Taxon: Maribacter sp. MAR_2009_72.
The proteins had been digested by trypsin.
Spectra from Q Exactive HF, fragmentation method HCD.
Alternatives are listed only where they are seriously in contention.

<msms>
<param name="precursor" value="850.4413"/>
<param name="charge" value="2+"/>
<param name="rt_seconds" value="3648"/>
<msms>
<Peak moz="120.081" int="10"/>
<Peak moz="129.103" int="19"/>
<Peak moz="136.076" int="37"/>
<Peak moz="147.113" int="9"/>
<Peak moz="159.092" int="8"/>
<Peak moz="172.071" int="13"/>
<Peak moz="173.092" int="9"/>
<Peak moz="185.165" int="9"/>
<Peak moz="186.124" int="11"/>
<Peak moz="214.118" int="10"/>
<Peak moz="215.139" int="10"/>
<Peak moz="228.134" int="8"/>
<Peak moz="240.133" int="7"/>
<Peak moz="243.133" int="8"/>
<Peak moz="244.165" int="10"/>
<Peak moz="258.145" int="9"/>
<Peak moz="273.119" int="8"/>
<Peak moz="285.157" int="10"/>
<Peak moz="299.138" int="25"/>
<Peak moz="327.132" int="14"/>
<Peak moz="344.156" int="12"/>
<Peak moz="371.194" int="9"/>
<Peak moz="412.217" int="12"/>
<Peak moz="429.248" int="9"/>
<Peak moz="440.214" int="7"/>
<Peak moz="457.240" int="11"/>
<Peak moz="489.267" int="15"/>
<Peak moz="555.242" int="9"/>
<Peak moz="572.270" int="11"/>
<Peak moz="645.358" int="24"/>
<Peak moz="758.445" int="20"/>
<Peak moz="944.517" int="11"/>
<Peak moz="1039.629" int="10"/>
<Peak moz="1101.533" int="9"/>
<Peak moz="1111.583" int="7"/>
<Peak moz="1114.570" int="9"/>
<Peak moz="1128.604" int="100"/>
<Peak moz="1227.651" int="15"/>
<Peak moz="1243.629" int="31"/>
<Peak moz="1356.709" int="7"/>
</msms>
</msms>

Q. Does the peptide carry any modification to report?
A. No modification to report.

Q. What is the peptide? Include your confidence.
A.
- ATGNLDPSWLGVNVEK	90%

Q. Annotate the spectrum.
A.
147.113 y(1) +K
489.267 y(4) +NVE
645.358 y(6) +GV
758.445 y(7) +L
944.517 y(8) +W
1128.604 y(10) +PS
1243.629 y(11) +D
1356.709 y(12) +L
173.092 b(2) +AT
344.156 b(4) +GN
457.240 b(5) +L
572.270 b(6) +D
129.103 y(1)-H2O
258.145 y(2)-H2O
1111.583 y(10)-NH3
327.132 b(4)-NH3
440.214 b(5)-NH3
555.242 b(6)-NH3
429.248 a(5)
172.071 int(GN)
186.124 int(VN-CO)
214.118 int(VN)
228.134 int(NL)
273.119 int(TGN)
285.157 int(GNL)
159.092 immonium W

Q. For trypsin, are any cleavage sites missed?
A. No site was missed.